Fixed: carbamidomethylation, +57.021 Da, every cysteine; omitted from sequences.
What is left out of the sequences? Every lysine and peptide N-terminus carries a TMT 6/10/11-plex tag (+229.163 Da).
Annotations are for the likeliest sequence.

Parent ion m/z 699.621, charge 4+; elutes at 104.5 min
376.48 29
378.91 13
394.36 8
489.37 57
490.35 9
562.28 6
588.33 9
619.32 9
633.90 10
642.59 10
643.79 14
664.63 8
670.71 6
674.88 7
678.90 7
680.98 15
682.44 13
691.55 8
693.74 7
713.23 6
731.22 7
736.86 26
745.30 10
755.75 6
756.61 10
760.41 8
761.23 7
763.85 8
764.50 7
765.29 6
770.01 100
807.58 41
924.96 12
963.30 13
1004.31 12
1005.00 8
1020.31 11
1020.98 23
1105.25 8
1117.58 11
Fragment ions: 376.48 = y1 +K, 489.37 = y2 +I, 588.33 = y3 +V, 756.61 = y5 +PA, 378.91 = y5(2+), 643.79 = y8(2+) +GKD, 633.90 = b9(2+), 755.75 = b11(2+) +DE, 963.30 = b13(2+) +GK, 1020.98 = b14(2+) +D, 682.44 = b10-H2O(2+), 490.35 = y2 13C
Candidates:
#1 LGGFSWDNCDEGKDPAVIK (prob. 99%)
Mods: only the fixed ones
Bond coverage: 7 of 18
Organism: Mus musculus
Neutral mass: 2794.455 Da
Specificity: one end was not made by the enzyme

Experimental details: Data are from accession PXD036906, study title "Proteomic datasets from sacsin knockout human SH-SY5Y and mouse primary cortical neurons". This sample is of Mus musculus origin. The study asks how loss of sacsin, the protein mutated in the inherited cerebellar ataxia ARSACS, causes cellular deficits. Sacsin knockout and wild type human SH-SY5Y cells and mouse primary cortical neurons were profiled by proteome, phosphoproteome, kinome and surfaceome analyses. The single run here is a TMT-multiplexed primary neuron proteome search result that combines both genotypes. The sample was digested using trypsin. The spectra were recorded with CID fragmentation. Fragments were measured at unit resolution, so match them within 0.5 m/z.